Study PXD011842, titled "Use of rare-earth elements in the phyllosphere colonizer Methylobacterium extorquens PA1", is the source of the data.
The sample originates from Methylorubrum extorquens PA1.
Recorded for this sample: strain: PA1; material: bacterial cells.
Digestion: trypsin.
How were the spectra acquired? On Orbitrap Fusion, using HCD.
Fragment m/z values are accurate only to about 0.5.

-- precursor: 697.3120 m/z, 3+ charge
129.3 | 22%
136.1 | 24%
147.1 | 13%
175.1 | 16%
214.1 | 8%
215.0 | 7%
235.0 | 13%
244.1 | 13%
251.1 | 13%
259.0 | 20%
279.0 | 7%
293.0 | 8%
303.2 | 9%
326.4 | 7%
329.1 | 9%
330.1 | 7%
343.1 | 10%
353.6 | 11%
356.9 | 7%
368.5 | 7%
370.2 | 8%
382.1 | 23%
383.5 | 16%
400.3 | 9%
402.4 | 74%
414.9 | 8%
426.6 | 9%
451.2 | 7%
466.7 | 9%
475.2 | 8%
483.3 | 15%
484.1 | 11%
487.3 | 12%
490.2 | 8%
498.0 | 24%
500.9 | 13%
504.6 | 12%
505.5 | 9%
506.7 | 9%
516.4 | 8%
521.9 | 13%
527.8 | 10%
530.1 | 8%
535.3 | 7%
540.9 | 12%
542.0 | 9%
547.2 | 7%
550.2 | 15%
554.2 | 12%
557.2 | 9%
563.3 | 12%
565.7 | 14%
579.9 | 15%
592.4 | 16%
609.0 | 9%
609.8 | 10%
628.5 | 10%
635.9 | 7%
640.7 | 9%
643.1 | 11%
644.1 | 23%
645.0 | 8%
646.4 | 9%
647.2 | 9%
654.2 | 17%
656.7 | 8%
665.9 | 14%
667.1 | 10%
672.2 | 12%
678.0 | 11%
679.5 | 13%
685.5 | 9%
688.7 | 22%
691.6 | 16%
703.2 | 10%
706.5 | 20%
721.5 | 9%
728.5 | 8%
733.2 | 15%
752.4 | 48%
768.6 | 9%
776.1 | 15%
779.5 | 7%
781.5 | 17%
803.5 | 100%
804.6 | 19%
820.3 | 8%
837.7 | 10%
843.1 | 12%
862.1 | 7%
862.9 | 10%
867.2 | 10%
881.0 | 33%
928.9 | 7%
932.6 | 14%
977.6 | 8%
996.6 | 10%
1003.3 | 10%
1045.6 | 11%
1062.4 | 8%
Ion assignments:
mz,ion
803.5,y8
402.4,y8 2+
136.1,Y immonium
706.5,y7
804.6,y8 iso1
781.5,b8
592.4,y6
691.6,parent-H2O 3+
579.9,b11 2+
932.6,y9
147.1,y1
867.2,b16 2+
370.2,b4-H2O
977.6,b10-H2O
Best match: TDGNHGAQVDYEPNSFGGPK
Estimated confidence: very strong, 99%
Other candidates: none in contention
Mods: none; Monoisotopic mass: 2088.9137 Da; Precursor error: +0.2 ppm; Intensity explained: 26%; Backbone bonds with an ion: 7 of 19; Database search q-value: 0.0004; Precursor neutral mass: 2088.914 Da; Order not shown by the fragments: T1-Q8, V9-Y11, S15-F16, G17-P19